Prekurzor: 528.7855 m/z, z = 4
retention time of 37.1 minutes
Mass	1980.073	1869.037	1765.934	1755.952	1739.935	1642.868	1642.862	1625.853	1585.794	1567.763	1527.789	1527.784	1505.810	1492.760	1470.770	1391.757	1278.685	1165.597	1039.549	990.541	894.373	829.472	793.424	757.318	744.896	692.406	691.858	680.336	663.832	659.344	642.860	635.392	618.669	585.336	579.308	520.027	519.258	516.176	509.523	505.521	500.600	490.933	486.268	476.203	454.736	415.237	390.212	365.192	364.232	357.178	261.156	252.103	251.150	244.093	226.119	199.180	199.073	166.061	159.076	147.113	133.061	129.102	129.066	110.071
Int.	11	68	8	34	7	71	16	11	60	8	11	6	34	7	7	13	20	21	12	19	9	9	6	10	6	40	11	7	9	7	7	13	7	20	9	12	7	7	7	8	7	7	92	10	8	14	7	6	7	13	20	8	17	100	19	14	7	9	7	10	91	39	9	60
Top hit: DQLIHNLLKEEH[Carbamidomethyl]VPQNK
Est. probability: 70%
Lower-ranked matches: -
Observed mass: 2111.113 Da
Identified fragments: {"110.071": "imm(H)", "129.102": "y1-H2O+", "147.113": "y1+", "226.119": "internal PQ", "244.093": "b2+", "251.150": "internal IH", "261.156": "y2+", "357.178": "b3+", "364.232": "internal LIH", "365.192": "internal IHN", "390.212": "y6++", "454.736": "y7++", "486.268": "y4+", "519.258": "y8++", "585.336": "y5+", "744.896": "y12-NH3++", "990.541": "y16-NH3++", "1165.597": "y9+", "1278.685": "y10+", "1391.757": "y11+", "1505.810": "y12+", "1527.789": "b12+", "1625.853": "y13-NH3+", "1642.868": "y13+", "1755.952": "y14+", "1869.037": "y15+", "1980.073": "y16-NH3+"}

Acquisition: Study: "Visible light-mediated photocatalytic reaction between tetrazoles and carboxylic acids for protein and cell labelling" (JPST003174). Sample details: material: aldolase protein. Peptides were produced with trypsin as the protease. The data were collected using HCD fragmentation.